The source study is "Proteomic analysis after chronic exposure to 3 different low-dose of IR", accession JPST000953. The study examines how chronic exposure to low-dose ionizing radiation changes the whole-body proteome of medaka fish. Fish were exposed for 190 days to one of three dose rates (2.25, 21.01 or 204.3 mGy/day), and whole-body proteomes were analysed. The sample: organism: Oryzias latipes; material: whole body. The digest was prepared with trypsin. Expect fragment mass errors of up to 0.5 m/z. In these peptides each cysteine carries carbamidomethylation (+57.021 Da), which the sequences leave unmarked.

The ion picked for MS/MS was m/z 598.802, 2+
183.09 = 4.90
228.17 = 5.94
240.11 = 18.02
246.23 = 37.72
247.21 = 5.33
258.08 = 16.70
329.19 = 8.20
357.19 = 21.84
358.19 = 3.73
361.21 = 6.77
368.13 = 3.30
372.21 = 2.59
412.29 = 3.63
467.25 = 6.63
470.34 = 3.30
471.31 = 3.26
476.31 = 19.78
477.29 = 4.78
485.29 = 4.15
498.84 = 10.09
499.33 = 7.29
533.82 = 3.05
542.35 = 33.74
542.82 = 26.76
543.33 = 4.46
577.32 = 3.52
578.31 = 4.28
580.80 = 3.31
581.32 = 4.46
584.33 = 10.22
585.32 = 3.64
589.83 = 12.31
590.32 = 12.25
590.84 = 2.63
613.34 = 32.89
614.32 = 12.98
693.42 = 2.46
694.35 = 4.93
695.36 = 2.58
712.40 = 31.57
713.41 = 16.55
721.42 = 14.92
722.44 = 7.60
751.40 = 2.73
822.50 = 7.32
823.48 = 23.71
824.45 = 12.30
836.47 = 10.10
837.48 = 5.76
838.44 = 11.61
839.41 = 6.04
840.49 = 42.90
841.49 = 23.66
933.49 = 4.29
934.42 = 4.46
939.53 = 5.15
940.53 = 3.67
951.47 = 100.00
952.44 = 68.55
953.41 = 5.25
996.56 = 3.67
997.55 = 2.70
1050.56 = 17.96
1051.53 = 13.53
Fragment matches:
m/z 246.23: y_2 +VK
m/z 361.21: y_3 +D
m/z 476.31: y_4 +D
m/z 613.34: y_5 +H
m/z 712.40: y_6 +V
m/z 840.49: y_7 +Q
m/z 939.53: y_8 +V
m/z 470.34: y_8(2+)
m/z 996.56: y_9 +G
m/z 498.84: y_9(2+)
m/z 542.35: y_10(2+) +S
m/z 258.08: b_3 +(+42.01)-ASG
m/z 357.19: b_4 +V
m/z 485.29: b_5 +Q
m/z 584.33: b_6 +V
m/z 721.42: b_7 +H
m/z 836.47: b_8 +D
m/z 951.47: b_9 +D
m/z 1050.56: b_10 +V
m/z 228.17: y_2-H2O
m/z 694.35: y_6-H2O
m/z 822.50: y_7-H2O
m/z 823.48: y_7-NH3
m/z 183.09: b_2-H2O
m/z 240.11: b_3-H2O
m/z 467.25: b_5-H2O
m/z 933.49: b_9-H2O
m/z 934.42: b_9-NH3
m/z 329.19: a_4
m/z 693.42: a_7
m/z 589.83: parent-H2O(2+)
m/z 358.19: b_4 isotope
m/z 477.29: y_4 isotope
m/z 585.32: b_6 isotope
m/z 614.32: y_5 isotope
m/z 713.41: y_6 isotope
m/z 722.44: b_7 isotope
m/z 824.45: y_7-NH3 isotope
m/z 837.48: b_8 isotope
m/z 841.49: y_7 isotope
m/z 940.53: y_8 isotope
m/z 952.44: b_9 isotope
m/z 997.55: y_9 isotope
m/z 1051.53: b_10 isotope
Candidates:
1. (+42.01)-ASGVQVHDDVK, 99%
Share of listed intensity explained: 86%
Bond coverage: 10 of 10
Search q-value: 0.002
Observed mass: 1195.589 Da